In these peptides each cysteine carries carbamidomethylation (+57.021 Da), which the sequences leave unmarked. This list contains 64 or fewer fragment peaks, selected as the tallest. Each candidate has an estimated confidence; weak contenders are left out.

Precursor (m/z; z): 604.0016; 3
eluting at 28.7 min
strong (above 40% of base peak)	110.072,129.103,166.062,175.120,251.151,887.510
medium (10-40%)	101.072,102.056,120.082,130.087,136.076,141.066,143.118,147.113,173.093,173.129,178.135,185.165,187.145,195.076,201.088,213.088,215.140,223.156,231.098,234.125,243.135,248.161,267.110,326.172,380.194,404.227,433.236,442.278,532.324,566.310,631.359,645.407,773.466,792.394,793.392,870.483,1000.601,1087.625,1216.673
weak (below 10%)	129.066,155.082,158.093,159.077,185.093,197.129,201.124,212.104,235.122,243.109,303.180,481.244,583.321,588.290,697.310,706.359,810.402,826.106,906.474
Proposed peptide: IHETIESINQLKTQR, probability 99%
Modifications: none
Precursor error: +4.7 ppm
Share of listed intensity explained: 58%
Protein: SWI/SNF-related matrix-associated actin-dependent regulator of chromatin subfamily D member 2 (SMARCD2, Q92925)
Protein's organism: Homo sapiens
Observed mass: 1808.983 Da
Order not shown by the fragments: none
Fragment matches:
- 101.072: imm Q
- 102.056: imm E
- 110.072: imm H
- 158.093: y1-NH3
- 173.129: internal SI-CO
- 175.120: y1
- 187.145: internal TI-CO
- 197.129: internal TI-H2O
- 201.124: internal SI
- 213.088: internal ET-H2O
- 215.140: internal TI
- 223.156: a2
- 231.098: internal ET
- 243.109: internal NQ
- 243.135: internal IE
- 251.151: b2
- 267.110: internal HE
- 303.180: y2
- 380.194: b3
- 404.227: y3
- 481.244: b4
- 532.324: y4
- 566.310: y14(3+)
- 645.407: y5
- 773.466: y6
- 792.394: b7-H2O
- 810.402: b7
- 870.483: y7-NH3
- 887.510: y7
- 1000.601: y8
- 1087.625: y9
- 1216.673: y10

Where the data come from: Organism: Homo sapiens. Conditions of this sample: material: peripheral blood mononuclear cells; treatment: inflammatory stimulation plus dexamethasone; extract: nuclear proteins; method: Q Exactive LC-MS/MS. Proteolytic enzyme: trypsin. MS/MS fragmentation: HCD.